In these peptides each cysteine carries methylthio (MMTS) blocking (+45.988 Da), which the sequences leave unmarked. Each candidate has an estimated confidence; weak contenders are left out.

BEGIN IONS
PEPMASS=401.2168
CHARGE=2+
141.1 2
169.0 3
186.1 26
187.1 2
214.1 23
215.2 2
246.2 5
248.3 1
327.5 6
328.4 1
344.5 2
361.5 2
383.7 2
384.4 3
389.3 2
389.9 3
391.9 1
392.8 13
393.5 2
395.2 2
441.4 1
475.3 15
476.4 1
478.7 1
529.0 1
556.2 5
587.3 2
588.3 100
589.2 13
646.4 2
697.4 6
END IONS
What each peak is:
| m/z | ion |
|---|---|
| 186.1 | a2 |
| 214.1 | b2 |
| 246.2 | y2 |
| 327.5 | b3 |
| 475.3 | y4 |
| 476.4 | y4 isotope |
| 556.2 | b5 |
| 588.3 | y5 |
| 589.2 | y5 isotope |
Peptide call: NVLNDAR (fairly high)
Mods: none
Theoretical neutral mass: 800.4141 Da
Share of listed intensity explained: 78%
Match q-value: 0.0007
Protein match: V-type proton ATPase subunit E (BEMITA_LOCUS3515, A0A9P0EYC2)
Precursor neutral mass: 800.419 Da
Order not shown by the fragments: N1-V2, N4-D5, A6-R7

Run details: The sample was taken from Bemisia tabaci. Sample conditions: material: whole adult insects; medium: cotton seedlings. Digestion of the proteins employed trypsin. Instrument | LTQ Orbitrap Velos. Fragment m/z values are accurate only to about 0.5.